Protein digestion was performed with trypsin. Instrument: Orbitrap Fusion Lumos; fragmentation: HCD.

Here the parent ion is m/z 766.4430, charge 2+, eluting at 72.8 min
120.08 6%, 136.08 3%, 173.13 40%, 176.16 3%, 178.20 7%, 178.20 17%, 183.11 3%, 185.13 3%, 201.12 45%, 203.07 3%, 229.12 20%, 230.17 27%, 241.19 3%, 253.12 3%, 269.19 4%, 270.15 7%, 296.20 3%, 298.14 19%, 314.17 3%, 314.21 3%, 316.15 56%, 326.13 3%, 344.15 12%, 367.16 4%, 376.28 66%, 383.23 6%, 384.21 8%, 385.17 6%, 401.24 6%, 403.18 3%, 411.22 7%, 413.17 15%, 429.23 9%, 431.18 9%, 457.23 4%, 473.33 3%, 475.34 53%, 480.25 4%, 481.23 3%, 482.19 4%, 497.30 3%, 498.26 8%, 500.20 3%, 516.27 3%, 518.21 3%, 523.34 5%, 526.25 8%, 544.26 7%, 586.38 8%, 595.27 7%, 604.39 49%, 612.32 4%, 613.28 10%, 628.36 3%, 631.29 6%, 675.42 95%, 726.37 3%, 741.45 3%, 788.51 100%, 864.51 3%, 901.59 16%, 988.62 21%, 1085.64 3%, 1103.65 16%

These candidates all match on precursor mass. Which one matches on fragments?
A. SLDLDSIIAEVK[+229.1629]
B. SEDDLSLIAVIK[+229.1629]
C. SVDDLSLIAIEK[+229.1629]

Selected: A, SLDLDSIIAEVK[+229.1629]. Tally of matched b and y ions: 13 for A, 1 for B and 1 for C.

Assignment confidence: 0.99
Peak annotations:
mz,ion
788.51,y5
675.42,y4
376.28,y1
316.15,b3
475.34,y2
604.39,y3
201.12,b2
173.13,a2
230.17,cleaved tag
988.62,y7
229.12,LD internal
298.14,b3-18
1103.65,y8
901.59,y6
344.15,DLD internal
613.28,b6-18
429.23,b4
431.18,DLDS internal
526.25,b5-18
586.38,y3-18
411.22,b4-18
544.26,b5
631.29,b6
401.24,a4
457.23,LDLD internal
183.11,b2-18
185.13,IA internal
203.07,DS internal
516.27,a5
314.21,SII internal
726.37,b7-18
314.17,IAE internal
296.20,SII-18 internal
1085.64,y8-18